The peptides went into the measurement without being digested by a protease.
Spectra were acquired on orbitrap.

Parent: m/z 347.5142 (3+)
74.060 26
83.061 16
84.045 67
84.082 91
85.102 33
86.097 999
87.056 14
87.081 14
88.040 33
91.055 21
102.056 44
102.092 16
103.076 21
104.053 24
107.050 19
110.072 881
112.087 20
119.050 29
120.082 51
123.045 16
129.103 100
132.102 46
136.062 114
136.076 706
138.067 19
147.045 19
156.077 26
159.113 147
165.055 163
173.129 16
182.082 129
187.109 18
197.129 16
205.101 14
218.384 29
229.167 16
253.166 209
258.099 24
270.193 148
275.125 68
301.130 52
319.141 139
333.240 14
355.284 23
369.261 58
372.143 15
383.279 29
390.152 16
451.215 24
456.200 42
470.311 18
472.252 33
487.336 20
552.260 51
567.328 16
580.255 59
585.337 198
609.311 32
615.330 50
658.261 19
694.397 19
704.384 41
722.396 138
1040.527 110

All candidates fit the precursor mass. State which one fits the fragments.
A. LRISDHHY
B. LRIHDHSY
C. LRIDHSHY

A, LRISDHHY.

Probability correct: 99%
Peak identities:
| m/z | ion |
|---|---|
| 182.082 | y(1)+ |
| 319.141 | y(2)+ |
| 456.200 | y(3)+ |
| 658.261 | y(5)+ |
| 270.193 | b(2)+ |
| 383.279 | b(3)+ |
| 470.311 | b(4)+ |
| 585.337 | b(5)+ |
| 722.396 | b(6)+ |
| 301.130 | y(2)-H2O+ |
| 253.166 | b(2)-NH3+ |
| 567.328 | b(5)-H2O+ |
| 704.384 | b(6)-H2O+ |
| 355.284 | a(3)+ |
| 694.397 | a(6)+ |
| 1040.527 | p+ |
| 275.125 | HH internal |
| 390.152 | DHH internal |
| 472.252 | RISD internal |
| 86.097 | immonium L/I |
| 88.040 | immonium D |
| 110.072 | immonium H |
| 112.087 | immonium R-NH3 |
| 136.076 | immonium Y |